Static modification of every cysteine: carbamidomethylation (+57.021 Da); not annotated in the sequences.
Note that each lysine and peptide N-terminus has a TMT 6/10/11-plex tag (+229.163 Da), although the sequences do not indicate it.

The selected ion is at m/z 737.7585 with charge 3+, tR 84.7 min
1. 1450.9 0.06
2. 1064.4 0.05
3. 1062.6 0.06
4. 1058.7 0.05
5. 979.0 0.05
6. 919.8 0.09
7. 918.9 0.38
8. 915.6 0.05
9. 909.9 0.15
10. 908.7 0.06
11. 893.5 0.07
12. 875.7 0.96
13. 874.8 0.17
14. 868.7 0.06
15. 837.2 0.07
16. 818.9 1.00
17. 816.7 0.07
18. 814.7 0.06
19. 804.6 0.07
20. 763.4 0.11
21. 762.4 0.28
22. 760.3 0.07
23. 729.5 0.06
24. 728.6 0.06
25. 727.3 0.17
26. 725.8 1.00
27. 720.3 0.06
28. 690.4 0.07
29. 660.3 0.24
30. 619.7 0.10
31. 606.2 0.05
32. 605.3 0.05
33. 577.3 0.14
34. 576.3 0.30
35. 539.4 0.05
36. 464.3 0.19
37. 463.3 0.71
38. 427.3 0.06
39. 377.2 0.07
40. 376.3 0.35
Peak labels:
ion	m/z
y1	376.3
y2	463.3
y3	576.3
y4	762.4
y5	893.5
b5	727.3
b6	814.7
b7	915.6
b8	1062.6
b10(2+)	660.3
b11(2+)	725.8
b12(2+)	818.9
b13(2+)	874.8
b14(2+)	918.9
y9-H2O(2+)	690.4
b14-H2O(2+) or b14-NH3(2+)	909.9
y1 iso1	377.2
y2 iso1	464.3
y3 iso1	577.3
y4 iso1	763.4
Top hit: ILASLSTFQQMWISK, 99%
Molecular formula: C97[13C]8H169N21[15N]2O26S; Calculated monoisotopic mass: 2210.2539 Da; Share of listed intensity explained: 72%; Bond coverage: 9 of 14; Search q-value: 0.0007; Measured neutral mass: 2210.254 Da; Residues the ladder does not order: I1-L5

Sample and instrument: The biological material was derived from Homo sapiens. Conditions of this sample: material: cells (streptavidin-enriched proximity-labeled proteins); genotype: doxycycline-inducible AT1R-APEX overexpression; extract: biotin-streptavidin enrichment; method: TMT multiplexed labeling, Orbitrap. The peptides come from proteins digested with trypsin. Fragmentation: CID. Fragment tolerance: 0.5 m/z.